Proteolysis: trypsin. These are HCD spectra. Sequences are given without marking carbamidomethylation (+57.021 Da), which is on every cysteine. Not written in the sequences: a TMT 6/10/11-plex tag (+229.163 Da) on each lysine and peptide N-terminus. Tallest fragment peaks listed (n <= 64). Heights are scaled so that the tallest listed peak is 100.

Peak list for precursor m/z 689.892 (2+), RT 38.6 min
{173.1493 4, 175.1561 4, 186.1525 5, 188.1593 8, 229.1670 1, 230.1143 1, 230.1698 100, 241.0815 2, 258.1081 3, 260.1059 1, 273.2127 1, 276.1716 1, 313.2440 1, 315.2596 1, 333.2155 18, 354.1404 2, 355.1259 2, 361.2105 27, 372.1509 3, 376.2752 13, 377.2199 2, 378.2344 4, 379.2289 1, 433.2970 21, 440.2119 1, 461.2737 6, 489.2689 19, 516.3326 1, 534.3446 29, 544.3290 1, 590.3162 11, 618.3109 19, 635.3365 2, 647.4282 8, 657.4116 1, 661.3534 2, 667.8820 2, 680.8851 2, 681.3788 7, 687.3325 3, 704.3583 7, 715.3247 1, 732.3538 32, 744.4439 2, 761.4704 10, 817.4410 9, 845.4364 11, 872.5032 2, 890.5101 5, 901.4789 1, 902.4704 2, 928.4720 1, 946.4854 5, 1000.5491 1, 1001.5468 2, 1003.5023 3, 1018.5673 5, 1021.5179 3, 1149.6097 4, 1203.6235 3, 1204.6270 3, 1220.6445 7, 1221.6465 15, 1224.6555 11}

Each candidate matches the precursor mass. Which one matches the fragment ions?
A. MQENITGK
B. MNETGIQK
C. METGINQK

A, which is MQENITGK.

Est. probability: 99%
Peak identities: y1 +K at 376.2752, y2 +G at 433.2970, y3 +T at 534.3446, y4 +I at 647.4282, y5 +N at 761.4704, y6 +E at 890.5101, y7 +Q at 1018.5673, b1 +M at 361.2105, b2 +Q at 489.2689, b3 +E at 618.3109, b4 +N at 732.3538, b5 +I at 845.4364, b6 +T at 946.4854, b7 +G at 1003.5023, y3-H2O at 516.3326, y5-NH3 at 744.4439, y6-H2O at 872.5032, y7-NH3 at 1001.5468, b4-NH3 at 715.3247, b6-H2O at 928.4720, a1 at 333.2155, a2 at 461.2737, a3 at 590.3162, a4 at 704.3583, a5 at 817.4410, parent-H2O++ at 680.8851, parent-NH3++ at 681.3788, int QE-CO at 230.1143, int QE at 258.1081, int QEN-H2O at 354.1404, int QEN at 372.1509, whole tag at 230.1698